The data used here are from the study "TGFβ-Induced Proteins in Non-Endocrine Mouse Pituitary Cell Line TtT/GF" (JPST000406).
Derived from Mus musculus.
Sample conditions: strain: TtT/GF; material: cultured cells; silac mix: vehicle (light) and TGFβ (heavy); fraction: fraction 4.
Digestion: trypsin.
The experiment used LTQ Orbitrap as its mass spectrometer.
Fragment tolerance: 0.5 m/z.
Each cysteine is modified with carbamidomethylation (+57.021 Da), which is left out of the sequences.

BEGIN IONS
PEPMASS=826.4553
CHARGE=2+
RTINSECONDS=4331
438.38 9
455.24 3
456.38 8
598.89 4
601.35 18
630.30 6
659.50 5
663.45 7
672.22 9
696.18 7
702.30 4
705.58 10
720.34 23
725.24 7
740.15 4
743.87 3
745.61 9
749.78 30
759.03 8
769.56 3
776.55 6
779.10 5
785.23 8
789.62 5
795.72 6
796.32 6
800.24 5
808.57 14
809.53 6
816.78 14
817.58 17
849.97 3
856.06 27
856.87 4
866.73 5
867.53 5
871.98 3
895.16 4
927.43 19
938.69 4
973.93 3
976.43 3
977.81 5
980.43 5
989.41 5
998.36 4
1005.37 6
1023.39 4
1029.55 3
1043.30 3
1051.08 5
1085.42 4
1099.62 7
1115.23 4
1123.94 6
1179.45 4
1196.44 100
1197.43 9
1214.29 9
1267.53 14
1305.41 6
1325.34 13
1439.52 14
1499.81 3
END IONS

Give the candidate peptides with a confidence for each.
VINEPTAAALAYGLDK[Label:13C(6)], 99%

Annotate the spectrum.
438.38: y4, 598.89: y12^2, 601.35: y5, 663.45: y13^2, 672.22: y6, 720.34: y14^2, 725.24: b7, 785.23: y7, 796.32: b8, 817.58: prec-18^2, 856.06: y8, 856.87: y8 iso1, 927.43: y9, 998.36: y10, 1099.62: y11, 1179.45: y12-17, 1196.44: y12, 1214.29: b12, 1325.34: y13, 1439.52: y14, 1499.81: b15

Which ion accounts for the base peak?
Identity of m/z 1196.44: y12 - the last 12 residues (PTAAALAYGLDK), charge 1+.

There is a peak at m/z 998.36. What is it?
m/z 998.36 is due to y10, that is, the last 10 residues (AAALAYGLDK), charge 1+.

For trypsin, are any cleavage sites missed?
There are none.